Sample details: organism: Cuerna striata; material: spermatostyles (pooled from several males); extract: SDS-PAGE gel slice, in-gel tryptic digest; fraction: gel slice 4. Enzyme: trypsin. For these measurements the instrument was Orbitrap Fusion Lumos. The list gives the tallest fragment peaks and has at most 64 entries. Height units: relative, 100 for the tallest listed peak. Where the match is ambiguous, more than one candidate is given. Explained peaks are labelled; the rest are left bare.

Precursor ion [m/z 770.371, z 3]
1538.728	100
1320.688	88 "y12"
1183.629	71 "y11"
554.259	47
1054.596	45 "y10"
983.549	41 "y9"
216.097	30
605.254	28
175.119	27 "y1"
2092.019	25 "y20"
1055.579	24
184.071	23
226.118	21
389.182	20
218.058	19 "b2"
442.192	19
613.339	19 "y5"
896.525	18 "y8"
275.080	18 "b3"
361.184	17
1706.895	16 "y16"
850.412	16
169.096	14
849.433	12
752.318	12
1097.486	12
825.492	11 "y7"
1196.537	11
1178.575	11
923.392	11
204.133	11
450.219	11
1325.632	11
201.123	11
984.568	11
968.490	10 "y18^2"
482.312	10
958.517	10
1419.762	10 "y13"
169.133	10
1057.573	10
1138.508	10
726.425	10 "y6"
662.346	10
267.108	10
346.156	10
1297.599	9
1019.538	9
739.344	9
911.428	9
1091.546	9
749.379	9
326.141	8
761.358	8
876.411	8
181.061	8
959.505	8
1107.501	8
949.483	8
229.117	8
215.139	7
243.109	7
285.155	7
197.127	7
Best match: GC[+57.0215]GVNDGTEVHEASAVLSHITR (0.99)
Modified residues: carbamidomethylation on C2
Theoretical neutral mass: 2308.0866 Da
Matched intensity: 38%
Backbone bonds with an ion: 14 of 21
Termini: one end was not made by the enzyme
Order not fixed by the main ion series: G1-C2, N5-D6, G7-E9, S18-T21